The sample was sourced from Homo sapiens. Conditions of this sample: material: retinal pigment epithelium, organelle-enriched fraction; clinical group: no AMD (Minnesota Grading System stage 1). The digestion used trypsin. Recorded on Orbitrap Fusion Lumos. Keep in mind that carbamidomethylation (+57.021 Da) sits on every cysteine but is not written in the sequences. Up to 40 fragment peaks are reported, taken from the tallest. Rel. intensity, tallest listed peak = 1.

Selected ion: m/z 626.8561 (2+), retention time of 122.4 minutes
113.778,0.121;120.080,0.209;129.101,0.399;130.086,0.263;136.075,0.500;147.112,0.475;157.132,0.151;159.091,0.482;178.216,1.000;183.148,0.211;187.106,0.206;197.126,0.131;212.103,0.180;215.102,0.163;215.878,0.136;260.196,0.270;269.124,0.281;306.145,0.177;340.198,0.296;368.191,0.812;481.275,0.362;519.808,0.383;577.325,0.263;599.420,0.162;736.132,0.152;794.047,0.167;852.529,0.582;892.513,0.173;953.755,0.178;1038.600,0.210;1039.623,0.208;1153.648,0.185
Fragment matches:
- imm F, 120.080
- y1-18, 129.101
- y1-17, 130.086
- y1, 147.112
- imm W, 159.091
- a2, 187.106
- b2, 215.102
- y2, 260.196
- y8^2+, 519.808
- y9^2+, 577.325
- y7, 852.529
- y8, 1038.600
- y9, 1153.648
Call: VDWGKFFLLK
Certainty: 99%
PTMs: none
Chemical formula: C64H93N13O13
Monoisotopic mass: 1251.7016 Da
Precursor mass error: -3.1 ppm
Matched intensity: 43%
Bonds covered: 5 of 9
Observed mass: 1251.698 Da